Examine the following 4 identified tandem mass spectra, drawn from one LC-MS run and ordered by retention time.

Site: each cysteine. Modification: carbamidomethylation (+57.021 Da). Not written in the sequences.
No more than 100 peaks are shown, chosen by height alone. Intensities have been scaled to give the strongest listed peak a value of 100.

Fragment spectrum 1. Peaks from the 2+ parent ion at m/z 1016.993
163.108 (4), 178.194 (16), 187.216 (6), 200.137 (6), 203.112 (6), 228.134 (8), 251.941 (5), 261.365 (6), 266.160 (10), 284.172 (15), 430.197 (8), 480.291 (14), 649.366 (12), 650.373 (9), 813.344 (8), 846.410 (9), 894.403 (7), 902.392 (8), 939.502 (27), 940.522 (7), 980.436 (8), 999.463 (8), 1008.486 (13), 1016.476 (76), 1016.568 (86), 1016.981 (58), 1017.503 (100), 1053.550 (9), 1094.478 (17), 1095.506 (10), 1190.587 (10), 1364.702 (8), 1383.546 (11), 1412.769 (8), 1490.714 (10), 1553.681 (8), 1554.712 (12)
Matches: {"NLDSLGNEHNPFSQPVHK": "strong"}
Assigned peaks:
- y8+, 939.502
- b10+, 1094.478
- y2+, 284.172
- y4+, 480.291
- p-NH3++, 1008.486
- y10+, 1190.587
- y13+, 1490.714
- y2-H2O+, 266.160
- y9+, 1053.550
- b14+, 1553.681
- b2+, 228.134
- b9+, 980.436
- b4+, 430.197
- a2+, 200.137

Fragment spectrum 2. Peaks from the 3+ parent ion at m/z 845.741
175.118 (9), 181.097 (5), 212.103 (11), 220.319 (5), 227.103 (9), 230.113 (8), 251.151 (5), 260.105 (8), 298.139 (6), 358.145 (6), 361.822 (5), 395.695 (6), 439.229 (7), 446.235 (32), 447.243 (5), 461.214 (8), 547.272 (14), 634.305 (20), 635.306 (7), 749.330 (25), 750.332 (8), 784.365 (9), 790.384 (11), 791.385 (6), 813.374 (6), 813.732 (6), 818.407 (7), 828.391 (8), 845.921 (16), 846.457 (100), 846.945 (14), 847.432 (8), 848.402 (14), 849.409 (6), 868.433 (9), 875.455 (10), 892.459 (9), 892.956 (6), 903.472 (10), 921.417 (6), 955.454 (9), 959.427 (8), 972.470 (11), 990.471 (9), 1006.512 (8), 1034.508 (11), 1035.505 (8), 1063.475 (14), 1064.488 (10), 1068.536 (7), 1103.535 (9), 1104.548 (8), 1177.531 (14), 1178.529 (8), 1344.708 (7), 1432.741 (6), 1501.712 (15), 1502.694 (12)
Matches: {"MPEANQLHLPNLNSQVDSPSSEK": "strong"}
Assigned peaks:
- y7+, 749.330
- y6+, 634.305
- y14+, 1501.712
- y11+, 1177.531
- y8+, 848.402
- y5+, 547.272
- b9+, 1034.508
- b7+, 784.365
- a9+, 1006.512
- y11+ iso1, 1178.529
- y7+ iso1, 750.332
- b8++, 461.214
- b9+ iso1, 1035.505
- y9-NH3+, 959.427
- y6+ iso1, 635.306
- int(PNLN), 439.229
- int(PEA), 298.139
- b8+, 921.417
- b3+, 358.145
- y8+ iso1, 849.409

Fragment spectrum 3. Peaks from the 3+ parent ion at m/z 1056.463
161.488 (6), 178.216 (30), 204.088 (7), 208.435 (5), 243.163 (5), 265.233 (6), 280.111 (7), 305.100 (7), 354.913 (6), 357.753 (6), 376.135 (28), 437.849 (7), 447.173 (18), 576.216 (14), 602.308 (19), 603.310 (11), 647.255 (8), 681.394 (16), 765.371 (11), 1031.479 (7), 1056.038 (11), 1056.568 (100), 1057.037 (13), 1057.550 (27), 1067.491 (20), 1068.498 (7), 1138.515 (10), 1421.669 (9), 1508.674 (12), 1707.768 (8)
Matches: {"[+42.0106]-MMAAEAGSEEGGPVTAGAGGGGAAAGSSAYPAVCR": "strong"}
Assigned peaks:
- b3+, 376.135
- y10+, 1067.491
- y5+, 602.308
- b4+, 447.173
- b5+, 576.216
- y17+, 1508.674
- y5+ iso1, 603.310
- y6+, 765.371
- y11+, 1138.515
- y20+, 1707.768
- b6+, 647.255
- y10+ iso1, 1068.498
- y24++, 1031.479
- b2+, 305.100

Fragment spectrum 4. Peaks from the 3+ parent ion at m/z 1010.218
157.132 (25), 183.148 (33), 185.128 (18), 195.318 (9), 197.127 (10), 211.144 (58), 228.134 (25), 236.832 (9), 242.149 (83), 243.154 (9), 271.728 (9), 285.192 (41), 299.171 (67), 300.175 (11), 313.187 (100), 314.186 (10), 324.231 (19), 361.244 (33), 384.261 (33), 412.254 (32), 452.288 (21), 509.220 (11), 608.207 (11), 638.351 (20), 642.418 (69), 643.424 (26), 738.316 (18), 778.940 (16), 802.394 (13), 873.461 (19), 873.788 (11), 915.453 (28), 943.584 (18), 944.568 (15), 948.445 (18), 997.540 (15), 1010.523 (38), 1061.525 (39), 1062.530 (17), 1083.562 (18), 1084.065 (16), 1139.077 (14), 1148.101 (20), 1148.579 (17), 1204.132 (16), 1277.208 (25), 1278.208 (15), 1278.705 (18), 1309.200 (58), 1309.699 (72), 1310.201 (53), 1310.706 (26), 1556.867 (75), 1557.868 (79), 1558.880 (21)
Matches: {"AIGAVPLIQGEYM[+15.9949]IPCEKVSTLPAITLK": "strong"}
Assigned peaks:
- b4+, 313.187
- b3+, 242.149
- y14+ iso1, 1557.868
- y14+, 1556.867
- y23++ iso1, 1309.699
- y6+, 642.418
- int(IQG), 299.171
- y23++, 1309.200
- int(PL), 211.144
- y23++ iso2, 1310.201
- a4+, 285.192
- y3+, 361.244
- a5+, 384.261
- int(PL-CO), 183.148
- b5+, 412.254
- y6+ iso1, 643.424
- y23++ iso3, 1310.706
- y23-CH4SO++, 1277.208
- int(GAV), 228.134
- a2+, 157.132
- int(PLIQ), 452.288
- y14+ iso2, 1558.880
- int(PLIQGE), 638.351
- y9+, 943.584
- b2+, 185.128
- y19++, 1083.562
- y19++ iso1, 1084.065
- y21++, 1204.132
- y14++, 778.940
- y20-NH3++, 1139.077
- int(IQG) iso1, 300.175
- int(VP), 197.127
- b3+ iso1, 243.154

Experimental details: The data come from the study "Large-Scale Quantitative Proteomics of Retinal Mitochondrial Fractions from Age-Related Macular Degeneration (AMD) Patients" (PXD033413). Sample source (organism): Homo sapiens. Sample details: material: retinal pigment epithelium, organelle-enriched fraction; clinical group: no AMD (Minnesota Grading System stage 1). Digest: trypsin. Acquired on Orbitrap Fusion Lumos.